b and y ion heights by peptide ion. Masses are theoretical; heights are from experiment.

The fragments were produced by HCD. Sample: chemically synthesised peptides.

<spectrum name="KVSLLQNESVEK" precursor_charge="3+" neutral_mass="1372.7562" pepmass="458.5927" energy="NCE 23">
<x>147.113 228.171 231.632 271.189 276.155 296.153 315.203 335.218 353.174 375.224 392.240 417.204 428.287 456.761 462.256 473.746 541.371 573.804 591.298 669.429 705.341 783.472 833.400 912.515</x>
<int>80 36 6 110 95 5 38 93 71 79 42 123 999 62 406 47 655 7 234 142 880 58 188 7</int>
<annotation>"y1" "b2" "y4++" "b5++" "y2" "y5++" "b3" "b6++" "y6++" "y3" "b7++" "y7++" "b4" "b8++" "y4" "y8++" "b5" "y10++" "y5" "b6" "y6" "b7" "y7" "b8"</annotation>
</spectrum>

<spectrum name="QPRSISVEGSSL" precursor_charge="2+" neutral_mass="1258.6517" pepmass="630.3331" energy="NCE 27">
<x>132.102 219.134 306.166 363.187 449.243 469.252 477.754 492.230 521.270 564.786 582.336 669.368 768.436 897.479 954.500 1041.532 1128.564</x>
<int>286 999 112 158 161 193 178 194 200 492 232 78 592 718 503 797 141</int>
<annotation>"y1" "y2" "y3" "y4" "b8++" "b4" "b9++" "y5" "b10++" "b11++" "b5" "b6" "b7" "b8" "b9" "b10" "b11"</annotation>
</spectrum>

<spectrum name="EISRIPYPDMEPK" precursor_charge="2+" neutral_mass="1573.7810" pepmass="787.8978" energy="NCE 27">
<x>147.113 244.166 373.208 486.267 504.249 599.351 716.328 723.376 859.467 976.444 1071.547 1331.630</x>
<int>69 999 50 61 319 46 65 152 235 165 490 775</int>
<annotation>"y1" "y2" "y3" "b4" "y4" "b5" "y6" "y12++" "b7" "y8" "b9" "b11"</annotation>
</spectrum>

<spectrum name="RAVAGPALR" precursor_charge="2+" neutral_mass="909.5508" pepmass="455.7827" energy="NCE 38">
<x>175.119 228.140 228.146 228.650 276.666 288.203 312.185 327.214 342.214 359.240 398.251 455.272 456.293 513.314 552.325 584.352 623.362 683.420 736.446 754.457</x>
<int>626 30 30 7 52 24 9 22 5 8 45 454 999 118 29 218 447 224 107 305</int>
<annotation>"y1" "b5++" "b2" "y4++" "b6++" "y2" "b7++" "b3" "y7++" "y3" "b4" "b5" "y4" "y5" "b6" "y6" "b7" "y7" "b8" "y8"</annotation>
</spectrum>

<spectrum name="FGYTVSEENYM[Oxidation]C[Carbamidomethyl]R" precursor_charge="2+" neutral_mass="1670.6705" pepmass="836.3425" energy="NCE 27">
<x>175.119 205.097 335.150 368.160 469.208 482.185 568.277 602.242 645.248 652.766 734.298 759.291 888.334 1017.376 1104.408 1203.477 1304.525</x>
<int>39 59 65 135 150 66 41 26 96 28 32 132 211 248 999 328 210</int>
<annotation>"y1" "b2" "y2" "b3" "b4" "y3" "b5" "y9++" "y4" "y10++" "y11++" "y5" "y6" "y7" "y8" "y9" "y10"</annotation>
</spectrum>

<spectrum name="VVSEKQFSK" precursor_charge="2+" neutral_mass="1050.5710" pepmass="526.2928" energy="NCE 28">
<x>147.113 199.144 234.145 286.176 381.213 427.224 476.759 509.272 637.367 671.372 766.409 818.441 853.441 905.473 952.510</x>
<int>99 287 42 57 47 382 517 90 147 31 128 70 999 93 113</int>
<annotation>"y1" "b2" "y2" "b3" "y3" "y7++" "y8++" "y4" "y5" "b6" "y6" "b7" "y7" "b8" "y8"</annotation>
</spectrum>

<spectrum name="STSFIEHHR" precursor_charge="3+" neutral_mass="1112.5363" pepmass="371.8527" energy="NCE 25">
<x>156.593 175.119 189.087 225.122 289.643 312.178 346.185 419.720 449.237 463.236 513.759 578.279 691.363 838.432</x>
<int>17 287 228 80 64 220 355 291 320 999 138 490 392 52</int>
<annotation>"y2++" "y1" "b2" "y3++" "y4++" "y2" "y5++" "y6++" "y3" "y7++" "y8++" "y4" "y5" "y6"</annotation>
</spectrum>

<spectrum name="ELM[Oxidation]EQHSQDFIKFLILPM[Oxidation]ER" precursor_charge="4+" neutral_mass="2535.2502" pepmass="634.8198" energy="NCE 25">
<x>175.119 243.134 274.628 331.171 390.169 451.197 548.250 581.836 588.287 630.670 661.334 673.356 711.913 716.370 765.382 769.426 774.418 803.076 833.455 876.971 881.927 887.502 938.469 1034.570 1374.599</x>
<int>12 56 333 77 10 26 999 21 10 36 174 44 15 147 234 41 86 12 11 20 24 31 33 26 21</int>
<annotation>"y1" "b2" "y4++" "y5++" "b3" "y3" "y4" "y9++" "b14+++" "y15+++" "y5" "y16+++" "y11++" "y17+++" "y18+++" "y12++" "y6" "y19+++" "y13++" "y14++" "b14++" "y7" "b15++" "y8" "b11"</annotation>
</spectrum>

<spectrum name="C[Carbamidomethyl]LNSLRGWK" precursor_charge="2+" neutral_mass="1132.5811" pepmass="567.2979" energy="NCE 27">
<x>147.113 274.122 333.192 388.165 390.214 430.741 475.197 487.283 494.245 546.315 659.399 744.382 746.431 801.404 860.474 973.558 987.483</x>
<int>341 322 40 113 79 111 31 136 81 95 107 78 253 88 999 68 300</int>
<annotation>"y1" "b2" "y2" "b3" "y3" "y7++" "b4" "y8++" "b8++" "y4" "y5" "b6" "y6" "b7" "y7" "y8" "b8"</annotation>
</spectrum>

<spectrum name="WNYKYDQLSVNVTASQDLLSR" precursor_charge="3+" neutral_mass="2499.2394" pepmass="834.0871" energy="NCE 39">
<x>175.119 262.151 301.130 375.235 435.693 464.193 488.319 592.288 599.780 603.346 731.405 755.351 818.437 870.378 889.474 990.521 998.437 1089.590 1111.521 1203.633 1302.701 1389.733</x>
<int>418 222 293 156 37 135 771 38 29 212 151 69 589 90 545 999 128 188 53 248 50 41</int>
<annotation>"y1" "y2" "b2" "y3" "b6++" "b3" "y4" "b4" "b9++" "y5" "y6" "b5" "y7" "b6" "y8" "y9" "b7" "y10" "b8" "y11" "y12" "y13"</annotation>
</spectrum>